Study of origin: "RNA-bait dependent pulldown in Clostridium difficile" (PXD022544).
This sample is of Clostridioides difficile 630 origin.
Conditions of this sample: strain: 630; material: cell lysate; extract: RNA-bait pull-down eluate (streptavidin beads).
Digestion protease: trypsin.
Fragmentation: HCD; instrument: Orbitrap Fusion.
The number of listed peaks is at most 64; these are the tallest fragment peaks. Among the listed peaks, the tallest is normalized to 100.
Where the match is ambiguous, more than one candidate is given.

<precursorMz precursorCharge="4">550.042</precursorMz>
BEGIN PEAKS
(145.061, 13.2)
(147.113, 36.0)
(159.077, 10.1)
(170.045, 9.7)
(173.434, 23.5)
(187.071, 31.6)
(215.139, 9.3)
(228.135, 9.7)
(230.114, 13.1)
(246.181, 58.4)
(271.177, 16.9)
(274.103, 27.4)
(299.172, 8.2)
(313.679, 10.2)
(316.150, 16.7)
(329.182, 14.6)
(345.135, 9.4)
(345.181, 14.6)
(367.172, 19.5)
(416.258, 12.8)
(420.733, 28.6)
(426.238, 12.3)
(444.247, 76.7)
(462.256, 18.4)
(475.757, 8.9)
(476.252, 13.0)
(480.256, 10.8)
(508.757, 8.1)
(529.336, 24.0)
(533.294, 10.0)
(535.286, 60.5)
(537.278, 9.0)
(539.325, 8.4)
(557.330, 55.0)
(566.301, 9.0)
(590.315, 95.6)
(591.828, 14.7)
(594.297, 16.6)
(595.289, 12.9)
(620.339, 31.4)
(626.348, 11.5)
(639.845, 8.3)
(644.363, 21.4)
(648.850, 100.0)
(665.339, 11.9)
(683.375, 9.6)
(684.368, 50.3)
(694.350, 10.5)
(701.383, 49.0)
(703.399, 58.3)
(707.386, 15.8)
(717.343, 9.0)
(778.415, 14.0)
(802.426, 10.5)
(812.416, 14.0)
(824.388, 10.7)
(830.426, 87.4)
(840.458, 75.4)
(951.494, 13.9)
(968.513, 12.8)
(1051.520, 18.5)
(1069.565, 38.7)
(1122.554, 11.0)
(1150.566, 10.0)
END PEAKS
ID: KTDVISGEAGGITQHIGASEVK, probability 99%
Calculated mass: 2196.1386 Da
Matched intensity: 85%
Bond coverage: 18 of 21
Species: Clostridioides difficile
Order taken from the database: K1-D3, S19-E20
Peak annotations:
BEGIN PEAKS
(145.061, 13.2) internal-SG
(147.113, 36.0) y1
(159.077, 10.1) internal-AS
(170.045, 9.7) ?
(173.434, 23.5) ?
(187.071, 31.6) internal-GE
(215.139, 9.3) internal-IT
(228.135, 9.7) internal-GGI
(230.114, 13.1) internal-TQ
(246.181, 58.4) y2
(271.177, 16.9) ?
(274.103, 27.4) internal-SGE
(299.172, 8.2) internal-AGGI
(313.679, 10.2) b6-H2O++
(316.150, 16.7) internal-TDV
(329.182, 14.6) internal-GGIT
(345.135, 9.4) ?
(345.181, 14.6) b3
(367.172, 19.5) internal-TQH
(416.258, 12.8) ?
(420.733, 28.6) y8++
(426.238, 12.3) b4-H2O
(444.247, 76.7) b4
(462.256, 18.4) y4
(475.757, 8.9) y9-H2O++
(476.252, 13.0) y9-NH3++
(480.256, 10.8) internal-ITQH
(508.757, 8.1) ?
(529.336, 24.0) a5
(533.294, 10.0) y5
(535.286, 60.5) y10++
(537.278, 9.0) ?
(539.325, 8.4) b5-H2O
(557.330, 55.0) b5
(566.301, 9.0) ?
(590.315, 95.6) y6
(591.828, 14.7) y11++
(594.297, 16.6) ?
(595.289, 12.9) ?
(620.339, 31.4) y12++
(626.348, 11.5) b6-H2O
(639.845, 8.3) y13-H2O++
(644.363, 21.4) b6
(648.850, 100.0) y13++
(665.339, 11.9) ?
(683.375, 9.6) b7-H2O
(684.368, 50.3) y14++
(694.350, 10.5) ?
(701.383, 49.0) b7
(703.399, 58.3) y7
(707.386, 15.8) ?
(717.343, 9.0) ?
(778.415, 14.0) ?
(802.426, 10.5) a8
(812.416, 14.0) b8-H2O
(824.388, 10.7) ?
(830.426, 87.4) b8
(840.458, 75.4) y8
(951.494, 13.9) y9-NH3
(968.513, 12.8) y9
(1051.520, 18.5) ?
(1069.565, 38.7) y10
(1122.554, 11.0) ?
(1150.566, 10.0) ?
END PEAKS